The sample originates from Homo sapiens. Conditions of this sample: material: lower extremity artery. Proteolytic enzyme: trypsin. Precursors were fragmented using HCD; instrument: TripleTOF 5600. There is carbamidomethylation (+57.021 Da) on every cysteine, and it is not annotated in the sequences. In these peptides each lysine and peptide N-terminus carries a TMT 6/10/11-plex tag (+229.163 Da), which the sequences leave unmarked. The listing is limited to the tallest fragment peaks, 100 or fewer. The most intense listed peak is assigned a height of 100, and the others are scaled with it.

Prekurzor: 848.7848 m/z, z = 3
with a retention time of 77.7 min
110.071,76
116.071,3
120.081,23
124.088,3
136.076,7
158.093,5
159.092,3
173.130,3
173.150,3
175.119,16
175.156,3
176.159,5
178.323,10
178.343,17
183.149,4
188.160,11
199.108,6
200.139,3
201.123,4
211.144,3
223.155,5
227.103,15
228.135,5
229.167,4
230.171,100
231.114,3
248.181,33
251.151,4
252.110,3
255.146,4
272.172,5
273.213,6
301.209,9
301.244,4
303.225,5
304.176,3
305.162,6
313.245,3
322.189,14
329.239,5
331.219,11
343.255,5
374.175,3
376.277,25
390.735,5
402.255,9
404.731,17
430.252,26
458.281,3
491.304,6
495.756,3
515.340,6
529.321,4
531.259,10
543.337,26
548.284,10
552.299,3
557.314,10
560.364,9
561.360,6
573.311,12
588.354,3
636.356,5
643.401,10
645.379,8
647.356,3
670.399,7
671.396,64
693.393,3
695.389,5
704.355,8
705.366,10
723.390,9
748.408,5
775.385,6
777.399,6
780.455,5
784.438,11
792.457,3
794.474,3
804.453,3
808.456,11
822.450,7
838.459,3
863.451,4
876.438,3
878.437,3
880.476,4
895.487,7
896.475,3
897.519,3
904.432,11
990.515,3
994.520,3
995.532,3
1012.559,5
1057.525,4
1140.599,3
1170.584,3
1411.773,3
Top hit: AELQHIATDDNLVFTVPEFR
ID confidence: 99%
Modified residues: only the fixed ones
Precursor error: +4.0 ppm
Backbone bonds with an ion: 10 of 19
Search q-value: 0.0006
Protein match: Collagen alpha-3(VI) chain (COL6A3, P12111)
Protein's organism: Homo sapiens
Precursor neutral mass: 2543.333 Da
Identified fragments: 230.171 [intact tag] | 110.071 [imm(H)] | 671.396 [b4] | 430.252 [b2] | 543.337 [b3] | 120.081 [imm(F)] | 404.731 [b5^2+] | 175.119 [y1] | 322.189 [y2] | 808.456 [b5] | 531.259 [y4-NH3] | 548.284 [y4] | 643.401 [a4] | 402.255 [a2] | 301.209 [b1] | 273.213 [a1] | 305.162 [y2-NH3] | 515.340 [a3] | 780.455 [a5] | 748.408 [y6] | 158.093 [y1-NH3] | 990.515 [b16-NH3^2+] | 647.356 [y5] | 878.437 [y7-NH3] | 304.176 [y2-H2O] | 374.175 [PEF internal]
Probably co-isolated: VEDMAELTCLNEASVLHNLR [z=3] - 458.281 [b2] | 573.311 [b3] | 704.355 [b4] | 775.385 [b5] | 904.432 [b6]